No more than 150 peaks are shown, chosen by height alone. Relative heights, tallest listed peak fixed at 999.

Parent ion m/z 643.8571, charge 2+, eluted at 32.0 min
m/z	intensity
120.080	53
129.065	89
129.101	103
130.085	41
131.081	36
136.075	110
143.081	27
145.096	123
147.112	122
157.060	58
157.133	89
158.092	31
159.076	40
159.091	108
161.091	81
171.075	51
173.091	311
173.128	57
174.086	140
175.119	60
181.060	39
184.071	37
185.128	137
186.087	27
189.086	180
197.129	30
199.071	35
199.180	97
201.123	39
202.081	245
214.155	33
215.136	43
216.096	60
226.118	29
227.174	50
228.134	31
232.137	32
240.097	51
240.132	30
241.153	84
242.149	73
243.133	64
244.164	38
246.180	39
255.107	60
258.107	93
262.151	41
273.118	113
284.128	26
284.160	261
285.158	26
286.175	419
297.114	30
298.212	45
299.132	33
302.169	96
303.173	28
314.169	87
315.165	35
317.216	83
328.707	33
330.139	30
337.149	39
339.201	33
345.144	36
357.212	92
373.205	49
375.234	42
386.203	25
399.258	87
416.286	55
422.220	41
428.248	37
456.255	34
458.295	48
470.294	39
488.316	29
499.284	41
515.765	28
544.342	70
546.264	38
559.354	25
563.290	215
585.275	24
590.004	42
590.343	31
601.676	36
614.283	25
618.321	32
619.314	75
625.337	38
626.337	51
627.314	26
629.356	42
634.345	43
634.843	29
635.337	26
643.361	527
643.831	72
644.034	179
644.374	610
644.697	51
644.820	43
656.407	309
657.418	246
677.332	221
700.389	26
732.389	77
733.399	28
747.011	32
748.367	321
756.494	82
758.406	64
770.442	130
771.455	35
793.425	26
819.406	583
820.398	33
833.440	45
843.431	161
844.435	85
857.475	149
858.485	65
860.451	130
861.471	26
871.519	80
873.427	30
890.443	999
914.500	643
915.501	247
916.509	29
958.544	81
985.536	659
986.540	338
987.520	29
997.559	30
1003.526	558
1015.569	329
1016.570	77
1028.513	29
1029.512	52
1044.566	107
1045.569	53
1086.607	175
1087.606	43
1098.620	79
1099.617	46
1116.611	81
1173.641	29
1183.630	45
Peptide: TSIAGSNPALLSR (very strong)
Modifications: none
Theoretical neutral mass: 1285.6990 Da
Cleavages seen: 11 of 12
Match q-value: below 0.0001
Source protein: Protein let-99 (let-99, Q21341)
Organism: Caenorhabditis elegans
Measured neutral mass: 1285.700 Da
Explained peaks:
y(1)-NH3	158.092
a(2)	161.091
b(2)-H2O	171.075
y(1)	175.119
b(2)	189.086
int. AGS	216.096
int. IAG	242.149
y(2)	262.151
b(3)-H2O	284.160
int. ALL	298.212
int. SNP	299.132
b(3)	302.169
b(3) iso1	303.173
y(6) 2+	328.707
int. AGSN	330.139
b(4)	373.205
y(3)	375.234
y(4)	488.316
y(5)	559.354
b(7)-NH3	614.283
y(6)	656.407
y(7)	770.442
y(8)	857.475
y(8) iso1	858.485
y(9)	914.500
y(9) iso1	915.501
y(9) iso2	916.509
y(10)	985.536
y(10) iso1	986.540
y(11)	1098.620
y(11) iso1	1099.617

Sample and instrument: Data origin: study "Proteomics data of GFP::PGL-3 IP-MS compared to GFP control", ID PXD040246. The sample was obtained from Caenorhabditis elegans. Embryo extracts incubated with GFP-Trap beads, washed, boiled in SDS buffer, SDS-PAGE and in-gel digestion; nanoLC (C18, 73-min gradient) on Orbitrap Exploris 480 with FAIMS Pro (CV -45/-65), DDA, label-free quantification. Recorded for this sample: material: embryos; treatment: heat stress (26 °C); extract: GFP-Trap immunoprecipitation. Cleavage enzyme: trypsin. The measurements used Orbitrap Exploris 480 as the mass spectrometer and HCD for fragmentation.